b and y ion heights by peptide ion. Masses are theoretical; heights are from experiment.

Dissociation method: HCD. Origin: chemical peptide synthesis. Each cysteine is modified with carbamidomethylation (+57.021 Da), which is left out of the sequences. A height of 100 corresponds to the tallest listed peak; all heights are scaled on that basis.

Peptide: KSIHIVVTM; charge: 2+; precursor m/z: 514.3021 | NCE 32
{150.058, 57} (y1)
{233.642, 1} (b4^2)
{251.106, 100} (y2)
{290.184, 16} (b5^2)
{329.218, 3} (b3)
{339.719, 34} (b6^2)
{350.174, 5} (y3)
{389.253, 17} (b7^2)
{439.777, 10} (b8^2)
{449.243, 3} (y4)
{466.277, 29} (b4)
{579.361, 42} (b5)
{678.430, 51} (b6)
{699.386, 2} (y6)
{777.498, 43} (b7)
{878.546, 11} (b8)

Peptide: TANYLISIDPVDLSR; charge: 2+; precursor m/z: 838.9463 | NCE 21
{173.092, 2} (b2)
{175.119, 3} (y1)
{262.151, 6} (y2)
{287.135, 12} (b3)
{375.235, 4} (y3)
{450.198, 24} (b4)
{490.262, 4} (y4)
{563.282, 48} (b5)
{614.351, 1} (y11^2)
{676.366, 41} (b6)
{686.383, 35} (y6)
{695.882, 1} (y12^2)
{752.904, 5} (y13^2)
{763.398, 10} (b7)
{801.410, 68} (y7)
{876.483, 6} (b8)
{914.494, 25} (y8)
{991.509, 6} (b9)
{1001.526, 100} (y9)
{1114.610, 56} (y10)
{1227.694, 18} (y11)
{1390.758, 4} (y12)

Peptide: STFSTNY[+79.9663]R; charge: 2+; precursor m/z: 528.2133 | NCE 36
{175.119, 15} (y1)
{189.087, 20} (b2)
{418.149, 9} (y2)
{434.173, 2} (y6^2)
{532.192, 22} (y3)
{633.239, 53} (y4)
{720.271, 100} (y5)
{867.340, 51} (y6)

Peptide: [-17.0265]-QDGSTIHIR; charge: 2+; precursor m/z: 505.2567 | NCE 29
{175.119, 27} (y1)
{227.066, 7} (b2)
{269.677, 4} (y4^2)
{284.088, 2} (b3)
{288.203, 35} (y2)
{320.200, 13} (y5^2)
{363.716, 9} (y6^2)
{371.120, 7} (b4)
{392.227, 24} (y7^2)
{425.262, 100} (y3)
{449.741, 3} (y8^2)
{472.167, 8} (b5)
{538.346, 34} (y4)
{585.251, 2} (b6)
{639.394, 21} (y5)
{722.310, 16} (b7)
{726.426, 2} (y6)
{783.447, 3} (y7)
{835.394, 5} (b8)

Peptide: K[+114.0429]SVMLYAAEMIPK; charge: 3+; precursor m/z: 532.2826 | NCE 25
{147.113, 8} (y1)
{244.166, 51} (y2)
{344.689, 8} (y6^2)
{357.250, 9} (y3)
{380.207, 11} (y7^2)
{418.720, 15} (b6^2)
{429.246, 7} (b3)
{454.239, 14} (b7^2)
{461.739, 24} (y8^2)
{488.290, 14} (y4)
{489.758, 5} (b8^2)
{554.279, 7} (b9^2)
{560.286, 32} (b4)
{617.333, 36} (y5)
{673.370, 100} (b5)
{688.370, 84} (y6)
{759.407, 76} (y7)
{836.433, 52} (b6)
{907.471, 15} (b7)
{922.470, 25} (y8)
{978.508, 5} (b8)
{1107.550, 7} (b9)

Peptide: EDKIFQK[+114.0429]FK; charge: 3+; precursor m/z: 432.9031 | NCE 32
{147.113, 41} (y1)
{245.077, 3} (b2)
{294.181, 100} (y2)
{373.172, 7} (b3)
{486.256, 13} (b4)
{526.816, 5} (y7^2)
{536.319, 94} (y3)
{584.330, 6} (y8^2)
{633.324, 8} (b5)
{664.378, 17} (y4)
{761.383, 7} (b6)
{811.446, 19} (y5)
{924.530, 7} (y6)

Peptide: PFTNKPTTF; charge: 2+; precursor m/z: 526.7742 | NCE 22
{166.086, 20} (y1)
{245.128, 52} (b2)
{267.134, 14} (y2)
{346.176, 7} (b3)
{444.235, 21} (b8^2)
{460.219, 5} (b4)
{465.234, 14} (y4)
{588.314, 16} (b5)
{593.329, 4} (y5)
{707.372, 13} (y6)
{786.414, 12} (b7)
{808.420, 100} (y7)
{887.462, 11} (b8)
{955.488, 33} (y8)

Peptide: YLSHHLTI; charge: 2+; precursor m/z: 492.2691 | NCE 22
{132.102, 20} (y1)
{233.150, 41} (y2)
{277.155, 35} (b2)
{346.234, 3} (y3)
{354.195, 10} (y6^2)
{376.198, 13} (b6^2)
{410.737, 13} (y7^2)
{426.722, 100} (b7^2)
{501.246, 3} (b4)
{620.352, 6} (y5)
{638.305, 11} (b5)
{707.383, 77} (y6)
{751.389, 34} (b6)
{820.468, 12} (y7)
{852.436, 12} (b7)

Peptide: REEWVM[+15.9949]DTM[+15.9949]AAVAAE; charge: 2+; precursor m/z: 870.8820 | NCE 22
{148.060, 10} (y1)
{219.098, 11} (y2)
{290.135, 14} (y3)
{389.203, 9} (y4)
{415.194, 2} (b3)
{460.240, 2} (y5)
{531.277, 1} (y6)
{601.273, 3} (b4)
{605.747, 7} (b9^2)
{641.266, 47} (b10^2)
{676.784, 100} (b11^2)
{700.341, 7} (b5)
{726.318, 71} (b12^2)
{761.837, 60} (b13^2)
{797.355, 21} (b14^2)
{847.377, 4} (b6)
{962.404, 3} (b7)
{1063.451, 2} (b8)
{1210.487, 5} (b9)
{1281.524, 5} (b10)
{1352.561, 15} (b11)
{1451.629, 15} (b12)
{1522.667, 3} (b13)

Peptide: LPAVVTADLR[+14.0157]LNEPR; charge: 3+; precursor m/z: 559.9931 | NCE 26
{211.144, 14} (b2)
{272.172, 25} (y2)
{282.181, 12} (b3)
{381.250, 10} (b4)
{456.275, 75} (y7^2)
{480.318, 5} (b5)
{549.307, 7} (y9^2)
{599.831, 32} (y10^2)
{649.365, 69} (y11^2)
{698.899, 46} (y12^2)
{703.904, 10} (b13^2)
{734.418, 100} (y13^2)
{767.430, 14} (b8)
{782.944, 36} (y14^2)
{1026.569, 3} (y8)

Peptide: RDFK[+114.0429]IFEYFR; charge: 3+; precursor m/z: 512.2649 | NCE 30
{175.119, 9} (y1)
{272.135, 6} (b2)
{322.187, 9} (y2)
{331.174, 18} (b4^2)
{381.184, 8} (y5^2)
{387.716, 6} (b5^2)
{419.204, 7} (b3)
{461.251, 2} (b6^2)
{485.251, 46} (y3)
{525.772, 1} (b7^2)
{614.293, 67} (y4)
{661.342, 33} (b4)
{761.362, 100} (y5)
{774.426, 16} (b5)
{874.446, 18} (y6)
{921.494, 1} (b6)